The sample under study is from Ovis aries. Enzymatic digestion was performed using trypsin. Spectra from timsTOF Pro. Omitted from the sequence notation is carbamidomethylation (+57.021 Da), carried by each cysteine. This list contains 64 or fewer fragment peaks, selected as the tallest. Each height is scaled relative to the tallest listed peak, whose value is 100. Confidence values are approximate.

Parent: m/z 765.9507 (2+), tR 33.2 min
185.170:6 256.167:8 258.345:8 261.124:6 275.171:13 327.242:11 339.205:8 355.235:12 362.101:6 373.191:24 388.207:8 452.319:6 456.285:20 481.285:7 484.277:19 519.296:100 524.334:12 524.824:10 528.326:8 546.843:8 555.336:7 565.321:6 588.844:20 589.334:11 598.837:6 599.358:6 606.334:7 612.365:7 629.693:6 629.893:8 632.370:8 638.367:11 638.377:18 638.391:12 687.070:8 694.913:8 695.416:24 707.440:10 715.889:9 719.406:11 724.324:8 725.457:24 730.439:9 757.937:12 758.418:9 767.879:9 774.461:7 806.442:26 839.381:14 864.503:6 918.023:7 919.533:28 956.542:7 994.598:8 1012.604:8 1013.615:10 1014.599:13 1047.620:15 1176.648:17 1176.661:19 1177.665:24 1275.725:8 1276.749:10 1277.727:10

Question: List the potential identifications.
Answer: {"AAIVEKLSSLPFQK": "99%"}

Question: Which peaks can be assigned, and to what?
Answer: {"256.167": "b(3)", "275.171": "y(2)", "327.242": "a(4)", "355.235": "b(4)", "456.285": "a(5)", "484.277": "b(5)", "519.296": "y(4)", "555.336": "b(11)++", "588.844": "y(10)++", "612.365": "b(6)", "632.370": "y(5)", "638.367": "y(11)++", "694.913": "y(12)++", "707.440": "b(7)-H2O", "719.406": "y(6)", "725.457": "b(7)", "730.439": "y(13)++", "806.442": "y(7)", "919.533": "y(8)", "994.598": "b(10)-H2O", "1012.604": "b(10)", "1013.615": "b(10) isotope", "1047.620": "y(9)", "1176.661": "y(10)", "1177.665": "y(10) isotope", "1275.725": "y(11)"}

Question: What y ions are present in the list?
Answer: y2, y4, y5, y6, y7, y8, y9, y10, y11, y12 and y13.

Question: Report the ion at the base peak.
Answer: The signal at m/z 519.296 is annotated y(4): the last 4 residues (PFQK), charge 1+.